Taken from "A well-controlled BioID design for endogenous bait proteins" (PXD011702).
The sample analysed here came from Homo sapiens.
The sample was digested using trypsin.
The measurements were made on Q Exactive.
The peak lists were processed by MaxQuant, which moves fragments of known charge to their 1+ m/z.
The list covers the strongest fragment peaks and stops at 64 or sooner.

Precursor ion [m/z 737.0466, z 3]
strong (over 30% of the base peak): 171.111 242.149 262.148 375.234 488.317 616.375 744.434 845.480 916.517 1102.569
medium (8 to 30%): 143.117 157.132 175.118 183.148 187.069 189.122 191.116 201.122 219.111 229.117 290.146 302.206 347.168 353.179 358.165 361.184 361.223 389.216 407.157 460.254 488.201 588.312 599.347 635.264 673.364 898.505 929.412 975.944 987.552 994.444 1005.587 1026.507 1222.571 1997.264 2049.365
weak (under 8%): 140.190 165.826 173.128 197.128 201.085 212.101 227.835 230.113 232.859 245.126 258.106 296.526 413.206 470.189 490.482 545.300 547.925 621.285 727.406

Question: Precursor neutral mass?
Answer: A neutral mass of 2208.118 Da follows from (m/z − 1.00728) × 3.

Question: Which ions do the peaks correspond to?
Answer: 175.118 is y1+ +R; 262.148 is y2+ +S; 375.234 is y3+ +L; 488.317 is y4+ +L; 616.375 is y5+ +Q; 744.434 is y6+ +Q; 845.480 is y7+ +T; 916.517 is y8+ +A; 987.552 is y9+ +A; 1102.569 is y10+ +D; 171.111 is b2+ +VA; 242.149 is b3+ +A; 389.216 is b4+ +F; 460.254 is b5+ +A; 588.312 is b6+ +Q; 1222.571 is b12+; 245.126 is y2-NH3+; 599.347 is y5-NH3+; 727.406 is y6-NH3+; 898.505 is y8-H2O+; 143.117 is a2+; 361.223 is a4+; 173.128 is internal-LS-CO; 187.069 is internal-DA; 191.116 is internal-AF-CO; 201.122 is internal-LS; 212.101 is internal-TQ-H2O; 219.111 is internal-AF; 229.117 is internal-DL; 230.113 is internal-TQ; 258.106 is internal-DAA; 290.146 is internal-AAF; 347.168 is internal-FAQ; 361.184 is internal-AAFA; 407.157 is internal-FGSD

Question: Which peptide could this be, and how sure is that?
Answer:
  VAAFAQFGSDLDAATQQLLSR | 99%

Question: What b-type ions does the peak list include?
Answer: b2, b3, b4, b5, b6 and b12.

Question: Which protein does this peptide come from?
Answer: ATP synthase F(1) complex subunit alpha, mitochondrial (ATP5F1A, P25705), residues 443 to 463.